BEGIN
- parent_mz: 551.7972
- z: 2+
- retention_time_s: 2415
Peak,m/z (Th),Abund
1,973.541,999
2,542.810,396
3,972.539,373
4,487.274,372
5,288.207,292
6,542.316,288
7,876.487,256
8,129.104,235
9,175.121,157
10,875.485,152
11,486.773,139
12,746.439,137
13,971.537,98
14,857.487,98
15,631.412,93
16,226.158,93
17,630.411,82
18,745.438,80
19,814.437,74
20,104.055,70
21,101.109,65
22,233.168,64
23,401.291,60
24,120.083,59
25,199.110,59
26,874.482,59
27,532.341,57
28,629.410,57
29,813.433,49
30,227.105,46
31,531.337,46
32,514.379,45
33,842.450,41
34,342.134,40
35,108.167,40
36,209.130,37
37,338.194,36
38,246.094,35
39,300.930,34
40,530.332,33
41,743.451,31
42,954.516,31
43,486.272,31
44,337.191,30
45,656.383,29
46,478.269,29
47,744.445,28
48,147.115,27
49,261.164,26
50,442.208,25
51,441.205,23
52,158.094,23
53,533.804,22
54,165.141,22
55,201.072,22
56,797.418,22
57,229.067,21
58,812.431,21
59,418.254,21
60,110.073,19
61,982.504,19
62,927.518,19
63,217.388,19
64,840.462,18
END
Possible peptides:
1. MNNNDIIIR (confidence 98%)
Monoisotopic mass: 1101.5601 Da
Precursor mass error: +17.9 ppm
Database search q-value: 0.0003
Neutral mass: 1101.580 Da
Identified fragments: {"104.055": "imm M", "158.094": "y1-NH3", "175.121": "y1", "229.067": "b2-NH3", "246.094": "b2", "288.207": "y2", "401.291": "y3", "486.272": "y8++", "514.379": "y4", "629.410": "y5", "743.451": "y6", "840.462": "y7-NH3", "857.487": "y7", "954.516": "y8-NH3", "971.537": "y8"}

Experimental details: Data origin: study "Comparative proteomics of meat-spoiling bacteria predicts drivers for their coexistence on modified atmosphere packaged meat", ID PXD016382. Protease for the digest: trypsin. MS/MS on Q Exactive HF-X, fragmentation by HCD.